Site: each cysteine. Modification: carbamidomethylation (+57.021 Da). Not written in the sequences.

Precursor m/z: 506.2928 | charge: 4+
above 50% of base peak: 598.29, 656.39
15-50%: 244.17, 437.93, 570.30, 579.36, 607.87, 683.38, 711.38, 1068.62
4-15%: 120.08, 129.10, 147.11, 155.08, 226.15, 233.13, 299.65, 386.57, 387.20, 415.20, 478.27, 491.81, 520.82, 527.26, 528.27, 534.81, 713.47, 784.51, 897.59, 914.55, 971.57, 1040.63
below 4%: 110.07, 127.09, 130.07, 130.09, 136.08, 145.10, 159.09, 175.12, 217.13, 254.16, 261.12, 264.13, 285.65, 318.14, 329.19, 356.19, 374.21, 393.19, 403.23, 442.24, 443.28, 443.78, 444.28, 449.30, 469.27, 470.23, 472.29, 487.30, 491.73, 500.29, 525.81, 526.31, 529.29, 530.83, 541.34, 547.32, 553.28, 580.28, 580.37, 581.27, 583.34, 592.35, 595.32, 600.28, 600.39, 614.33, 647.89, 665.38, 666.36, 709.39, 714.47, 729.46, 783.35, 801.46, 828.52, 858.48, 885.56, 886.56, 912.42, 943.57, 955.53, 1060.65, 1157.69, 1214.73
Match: RPSEGALPGPYIALRSIPK (prob. 99%)
Calculated monoisotopic mass: 2021.1422 Da
Share of listed intensity explained: 78%
Precursor neutral mass: 2021.142 Da
Residues whose order the peaks leave open: R1-P2, S3-E4, L14-R15, S16-I17
Identified fragments:
b6: 598.29
y12^2: 656.39
y2: 244.17
y12^3: 437.93
b7: 711.38
y11^2: 607.87
a6: 570.30
y10^2: 579.36
a7: 683.38
b5: 527.26
y7: 784.51
PG internal: 155.08
y1-H2O: 129.10
y8: 897.59
y2-H2O: 226.15
y10^3: 386.57
b6^2: 299.65
y1: 147.11
PGPY internal: 415.20
y6: 713.47
PY-CO internal: 233.13
PY internal: 261.12
y9: 1060.65
PG-CO internal: 127.09
imm Y: 136.08
y11: 1214.73
GPY internal: 318.14
y1-NH3: 130.09
b7^2: 356.19
y8^2: 449.30
y9^2: 530.83
b4: 470.23
y4: 444.28
b6-NH3: 581.27
b6-H2O: 580.28
y12-NH3^2: 647.89
b5^2: 264.13
b2: 254.16
PYI internal: 374.21
a4: 442.24

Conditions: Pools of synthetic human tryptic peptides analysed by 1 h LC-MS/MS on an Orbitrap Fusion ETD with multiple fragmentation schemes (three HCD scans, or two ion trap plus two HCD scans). Experimental condition: run type: standard. Ion dissociation was performed by HCD. Sample: chemically synthesised peptides.